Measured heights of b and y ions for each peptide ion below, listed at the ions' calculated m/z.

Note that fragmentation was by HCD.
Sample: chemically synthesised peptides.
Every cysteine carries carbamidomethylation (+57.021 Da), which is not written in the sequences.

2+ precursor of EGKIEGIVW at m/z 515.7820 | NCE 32
205.097  100.0 y1
304.166  26.0 y2
315.166  4.0 b3
428.250  10.0 b4
557.293  6.0 b5
614.314  13.0 b6
727.398  28.0 b7
826.467  22.0 b8

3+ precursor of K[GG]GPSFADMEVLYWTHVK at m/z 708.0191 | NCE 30
147.113  14.0 y1
246.181  10.0 y2
300.167  11.0 b2
383.240  21.0 y3
409.196  8.0 b7^2
417.219  11.0 y6^2
473.761  9.0 y7^2
474.716  6.0 b8^2
484.288  33.0 y4
523.295  7.0 y8^2
539.237  25.0 b9^2
587.816  2.0 y9^2
588.771  7.0 b10^2
631.320  15.0 b5
653.337  4.0 y10^2
670.367  73.0 y5
702.357  19.0 b6
817.384  46.0 b7
833.430  100.0 y6
863.419  3.0 y14^2
911.945  17.0 y15^2
940.456  5.0 y16^2
946.515  72.0 y7
948.424  18.0 b8
1045.583  26.0 y8
1077.467  50.0 b9
1174.625  13.0 y9
1176.535  21.0 b10
1289.620  6.0 b11

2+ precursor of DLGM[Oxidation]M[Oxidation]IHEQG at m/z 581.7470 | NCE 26
204.098  9.0 y2
229.118  56.4 b2
286.140  24.4 b3
333.140  5.1 y3
433.175  12.8 b4
439.181  14.1 y7^2
467.691  69.2 y8^2
470.199  47.4 y4
480.202  3.8 b8^2
524.234  12.8 y9^2
544.231  12.8 b9^2
580.211  7.7 b5
583.283  19.2 y5
693.295  7.7 b6
730.319  32.1 y6
830.354  5.1 b7
877.354  14.1 y7
934.376  100.0 y8
959.396  3.8 b8

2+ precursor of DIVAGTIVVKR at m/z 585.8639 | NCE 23
175.119  4.8 y1
229.118  52.4 b2
328.187  42.8 b3
386.756  4.8 y7^2
399.224  14.3 b4
422.274  28.6 y8^2
471.808  100.0 y9^2
501.351  9.5 y4
528.350  9.5 y10^2
614.435  4.8 y5
715.482  4.8 y6
772.504  23.8 y7
843.541  28.6 y8
942.609  14.3 y9

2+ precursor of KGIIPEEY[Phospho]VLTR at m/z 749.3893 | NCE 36
175.119  12.0 y1
186.124  4.0 b2
276.167  3.0 y2
299.208  22.0 b3
389.251  2.0 y3
412.292  23.0 b4
543.747  9.0 y8^2
731.349  5.0 y5
860.391  6.0 y6
1086.487  100.0 y8
1109.528  2.0 b9
1199.571  10.0 y9
1312.655  2.0 y10
1369.676  5.0 y11

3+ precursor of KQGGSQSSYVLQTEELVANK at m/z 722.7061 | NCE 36
147.113  47.0 y1
257.161  9.1 b2
261.156  54.5 y2
293.651  3.0 b6^2
332.193  94.0 y3
371.204  9.1 b4
431.261  50.0 y4
462.215  4.5 b9^2
544.345  22.7 y5
568.291  7.6 b11^2
586.294  16.7 b6
673.388  19.7 y6
760.358  44.0 b8
802.430  25.8 y7
903.478  63.7 y8
923.422  100.0 b9
1022.490  60.6 b10
1031.537  16.7 y9
1135.574  22.7 b11
1144.621  27.3 y10
1263.633  4.5 b12

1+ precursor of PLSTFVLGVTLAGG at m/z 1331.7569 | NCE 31
211.144  17.0 b2
298.176  34.0 b3
399.224  21.0 b4
546.292  68.0 b5
645.361  100.0 b6
687.404  5.0 y8
758.445  35.0 b7
815.466  41.0 b8
914.535  24.0 b9
1015.582  15.0 b10

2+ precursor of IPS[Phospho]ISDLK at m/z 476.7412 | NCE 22
147.113  9.0 y1
211.144  6.0 b2
260.197  70.0 y2
375.224  2.0 y3
378.142  3.0 b3
420.199  100.0 y7^2
462.256  2.0 y4
575.340  3.0 y5
693.286  39.0 b6
742.338  5.0 y6
806.370  1.0 b7
839.391  17.0 y7

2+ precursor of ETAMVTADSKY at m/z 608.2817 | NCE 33
182.081  7.0 y1
231.098  13.0 b2
302.135  37.0 b3
310.176  28.0 y2
342.664  1.0 y6^2
397.208  42.0 y3
433.175  11.0 b4
512.235  25.0 y4
532.244  3.0 b5
583.272  29.0 y5
684.320  100.0 y6
783.388  63.0 y7
914.429  28.0 y8
985.466  29.0 y9
1086.514  2.0 y10

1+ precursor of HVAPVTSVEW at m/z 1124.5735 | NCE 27
237.135  30.0 b2
308.172  39.0 b3
504.293  43.0 b5
605.341  22.0 b6
621.288  12.0 y5
692.373  25.0 b7
791.441  73.0 b8
817.409  96.0 y7
888.446  79.0 y8
920.484  100.0 b9

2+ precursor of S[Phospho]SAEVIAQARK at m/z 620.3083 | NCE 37
147.113  4.0 y1
255.038  6.0 b2
303.214  4.0 y2
326.075  14.0 b3
343.719  5.0 y6^2
374.251  8.0 y3
393.253  3.0 y7^2
455.117  6.0 b4
457.775  2.0 y8^2
493.293  3.0 y9^2
502.310  18.0 y4
554.186  1.0 b5
573.347  78.0 y5
686.431  100.0 y6
785.499  61.0 y7
914.542  82.0 y8
985.579  7.0 y9
1072.611  3.0 y10

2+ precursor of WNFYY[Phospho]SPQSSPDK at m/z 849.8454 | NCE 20
147.113  3.0 y1
301.130  88.0 b2
359.193  38.0 y3
446.225  17.0 y4
448.198  62.0 b3
533.257  21.0 y5
611.261  18.0 b4
626.250  5.0 y10^2
699.784  100.0 y11^2
756.806  21.0 y12^2
758.368  40.0 y7
845.400  72.0 y8
854.291  33.0 b5
941.323  6.0 b6
1088.430  83.0 y9
1166.434  9.0 b8
1251.493  93.0 y10
1253.466  8.0 b9
1340.498  11.0 b10
1398.561  91.0 y11
1512.604  10.0 y12

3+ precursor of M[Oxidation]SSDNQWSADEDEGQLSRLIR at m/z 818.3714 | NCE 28
175.119  7.0 y1
235.075  15.0 b2
322.107  2.0 b3
401.287  1.0 y3
437.134  4.0 b4
471.796  4.0 y8^2
536.317  18.0 y9^2
551.177  4.0 b5
593.831  6.0 y10^2
658.352  23.0 y11^2
679.235  4.0 b6
715.865  15.0 y12^2
751.384  26.0 y13^2
794.900  100.0 y14^2
865.315  1.0 b7
887.940  90.0 y15^2
951.969  18.0 y16^2
1008.990  29.0 y17^2
1066.504  24.0 y18^2
1071.627  3.0 y9
1110.020  34.0 y19^2
1153.536  17.0 y20^2
1315.696  1.0 y11